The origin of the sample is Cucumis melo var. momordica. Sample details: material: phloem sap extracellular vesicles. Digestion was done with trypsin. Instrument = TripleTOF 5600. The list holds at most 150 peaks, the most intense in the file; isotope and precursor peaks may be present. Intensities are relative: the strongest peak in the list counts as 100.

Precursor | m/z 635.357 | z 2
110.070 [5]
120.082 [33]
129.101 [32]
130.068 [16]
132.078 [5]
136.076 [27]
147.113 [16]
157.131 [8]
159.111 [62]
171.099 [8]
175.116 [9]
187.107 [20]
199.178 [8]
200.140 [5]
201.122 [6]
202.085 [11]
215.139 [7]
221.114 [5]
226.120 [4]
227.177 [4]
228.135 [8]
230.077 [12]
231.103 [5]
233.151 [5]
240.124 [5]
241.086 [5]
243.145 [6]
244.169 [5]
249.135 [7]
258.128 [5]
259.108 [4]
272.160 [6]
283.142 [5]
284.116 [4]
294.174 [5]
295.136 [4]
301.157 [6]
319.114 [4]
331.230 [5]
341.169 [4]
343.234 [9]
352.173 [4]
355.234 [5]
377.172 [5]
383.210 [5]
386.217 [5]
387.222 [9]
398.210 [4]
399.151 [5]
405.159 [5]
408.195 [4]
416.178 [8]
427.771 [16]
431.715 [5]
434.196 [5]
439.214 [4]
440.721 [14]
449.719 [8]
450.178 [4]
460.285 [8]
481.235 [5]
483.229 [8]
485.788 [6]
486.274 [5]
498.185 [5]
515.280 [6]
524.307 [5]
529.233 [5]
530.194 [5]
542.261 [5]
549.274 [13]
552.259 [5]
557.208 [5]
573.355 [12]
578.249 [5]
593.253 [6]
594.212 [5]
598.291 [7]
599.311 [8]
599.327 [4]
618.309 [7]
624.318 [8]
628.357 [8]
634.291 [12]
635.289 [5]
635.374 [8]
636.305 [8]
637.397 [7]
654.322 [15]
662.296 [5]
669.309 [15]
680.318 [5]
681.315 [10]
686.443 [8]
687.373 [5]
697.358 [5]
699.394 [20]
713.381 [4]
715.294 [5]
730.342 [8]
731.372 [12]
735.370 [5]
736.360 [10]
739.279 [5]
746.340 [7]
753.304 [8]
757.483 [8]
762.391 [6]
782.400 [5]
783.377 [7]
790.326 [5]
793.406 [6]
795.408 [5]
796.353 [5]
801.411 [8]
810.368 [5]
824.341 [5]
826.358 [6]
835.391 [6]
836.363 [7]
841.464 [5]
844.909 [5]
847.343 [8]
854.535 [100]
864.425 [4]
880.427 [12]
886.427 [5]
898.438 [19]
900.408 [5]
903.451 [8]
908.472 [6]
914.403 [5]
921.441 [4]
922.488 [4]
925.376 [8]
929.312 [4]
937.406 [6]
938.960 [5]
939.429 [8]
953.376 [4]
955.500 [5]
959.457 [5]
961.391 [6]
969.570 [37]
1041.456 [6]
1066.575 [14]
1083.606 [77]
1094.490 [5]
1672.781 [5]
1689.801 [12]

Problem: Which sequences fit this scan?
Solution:
1) SVNDPAIIEIAK (prob. 99%)

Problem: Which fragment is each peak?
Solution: y1-H2O (129.10), y1 (147.11), a2 (159.11), b2 (187.11), y2-H2O (200.14), y2-NH3 (201.12), b3-H2O (283.14), y3 (331.23), b4-NH3 (399.15), b4 (416.18), y8 2+ (427.77), y4 (460.29), internal-PAIIE (524.31), y5 (573.36), internal-PAIIEI (637.40), b7-NH3 (680.32), y6 (686.44), b7 (697.36), y7 (757.48), b8-NH3 (793.41), y8 (854.54), y9 (969.57), y10-NH3 (1066.58), y10 (1083.61)

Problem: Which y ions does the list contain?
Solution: y1, y3, y4, y5, y6, y7, y8, y9 and y10.

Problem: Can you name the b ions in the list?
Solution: b2, b4 and b7.

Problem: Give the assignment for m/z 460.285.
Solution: m/z: 460.285 | Ion: y4 | Description: the last 4 residues (EIAK), charge 1+